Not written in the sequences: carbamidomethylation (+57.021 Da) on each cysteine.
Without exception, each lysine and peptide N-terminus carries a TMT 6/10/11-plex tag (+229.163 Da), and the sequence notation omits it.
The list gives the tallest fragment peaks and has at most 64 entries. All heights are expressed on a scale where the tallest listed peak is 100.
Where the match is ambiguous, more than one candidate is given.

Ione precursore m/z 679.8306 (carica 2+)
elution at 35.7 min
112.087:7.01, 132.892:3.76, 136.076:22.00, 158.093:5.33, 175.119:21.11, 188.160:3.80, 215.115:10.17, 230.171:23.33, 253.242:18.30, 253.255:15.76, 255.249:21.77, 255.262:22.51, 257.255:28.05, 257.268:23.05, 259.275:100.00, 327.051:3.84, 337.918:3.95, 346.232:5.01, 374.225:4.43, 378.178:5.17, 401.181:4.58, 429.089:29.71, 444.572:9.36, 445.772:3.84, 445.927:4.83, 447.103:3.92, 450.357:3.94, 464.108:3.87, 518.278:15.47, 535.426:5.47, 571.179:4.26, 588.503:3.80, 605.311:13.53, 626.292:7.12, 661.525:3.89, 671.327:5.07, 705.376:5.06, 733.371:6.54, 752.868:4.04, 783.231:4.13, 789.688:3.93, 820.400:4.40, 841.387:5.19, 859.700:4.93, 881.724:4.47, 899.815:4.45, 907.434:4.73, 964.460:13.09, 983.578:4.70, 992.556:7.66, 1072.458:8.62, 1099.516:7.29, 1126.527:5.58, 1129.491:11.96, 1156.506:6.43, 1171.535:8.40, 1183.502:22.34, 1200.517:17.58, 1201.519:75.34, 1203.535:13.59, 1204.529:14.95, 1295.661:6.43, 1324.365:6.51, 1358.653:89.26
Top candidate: GSGSSQSSGYGR
Confidence: secure, 99%
Other contenders: none close
Molecular formula: C51[13C]4H88N17[15N]O22
Precursor mass error: +3.0 ppm
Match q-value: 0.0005
Taxon: Homo sapiens
Measured neutral mass: 1357.647 Da
Order taken from the database: G1-S2, G3-S4, Y10-G11
Peaks accounted for: [(112.087, "immonium R-NH3"), (136.076, "immonium Y"), (158.093, "y1-NH3"), (175.119, "y1"), (215.115, "y2-NH3"), (230.171, "whole tag"), (346.232, "a2"), (374.225, "b2"), (378.178, "y3-NH3"), (518.278, "b4"), (605.311, "b5"), (626.292, "y6"), (705.376, "a6"), (733.371, "b6"), (820.400, "b7"), (841.387, "y8"), (907.434, "b8"), (964.460, "b9"), (1358.653, "prec")]

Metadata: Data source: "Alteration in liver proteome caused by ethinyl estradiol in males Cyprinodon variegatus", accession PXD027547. Source organism: Cyprinodon variegatus. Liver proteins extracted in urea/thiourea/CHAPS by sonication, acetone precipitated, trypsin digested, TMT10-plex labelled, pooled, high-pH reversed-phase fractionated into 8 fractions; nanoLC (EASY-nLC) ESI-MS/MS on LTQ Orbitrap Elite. Conditions of this sample: run type: fraction series; material: liver; sex: male; TMT mix: 5 ethinyl estradiol 100 ng/L pools and 5 solvent control (DMSO) pools; time: 7 days exposure. The digestion used trypsin. The measurements were made on LTQ Orbitrap Elite.